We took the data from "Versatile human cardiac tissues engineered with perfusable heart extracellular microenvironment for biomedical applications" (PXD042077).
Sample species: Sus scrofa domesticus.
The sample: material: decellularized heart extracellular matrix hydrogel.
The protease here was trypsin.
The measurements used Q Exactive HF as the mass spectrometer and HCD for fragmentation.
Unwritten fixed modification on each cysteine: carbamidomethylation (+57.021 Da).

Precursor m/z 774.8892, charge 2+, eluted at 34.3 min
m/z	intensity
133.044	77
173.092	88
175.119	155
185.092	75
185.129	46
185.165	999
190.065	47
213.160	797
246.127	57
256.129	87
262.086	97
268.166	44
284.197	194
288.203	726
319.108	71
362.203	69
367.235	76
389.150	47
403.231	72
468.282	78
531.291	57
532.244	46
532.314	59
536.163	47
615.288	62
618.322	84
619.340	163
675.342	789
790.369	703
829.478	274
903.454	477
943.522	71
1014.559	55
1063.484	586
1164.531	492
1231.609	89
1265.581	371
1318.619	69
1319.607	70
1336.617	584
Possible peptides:
1. VIATTCLDGSQDLR [confident]
PTMs: only the fixed ones
Molecular formula: C63H109N19O24S
Precursor mass error: +1.6 ppm
Matched intensity: 84%
Backbone bonds with an ion: 12 of 13
Neutral mass: 1547.764 Da
Order not fixed by the main ion series: V1-I2
Fragment assignments:
133.044	77	imm(C(cam))
173.092	88	int(AT)
175.119	155	y1
185.092	75	n/a
185.129	46	int(IA)
185.165	999	a2
190.065	47	n/a
213.160	797	b2
246.127	57	n/a
256.129	87	n/a
262.086	97	int(TC)
268.166	44	n/a
284.197	194	b3
288.203	726	y2
319.108	71	n/a
362.203	69	n/a
367.235	76	b4-H2O
389.150	47	int(CLD)
403.231	72	y3
468.282	78	b5-H2O
531.291	57	y4
532.244	46	y9++
532.314	59	n/a
536.163	47	n/a
615.288	62	n/a
618.322	84	y5
619.340	163	n/a
675.342	789	y6
790.369	703	y7
829.478	274	n/a
903.454	477	y8
943.522	71	n/a
1014.559	55	n/a
1063.484	586	y9
1164.531	492	y10
1231.609	89	n/a
1265.581	371	y11
1318.619	69	n/a
1319.607	70	n/a
1336.617	584	y12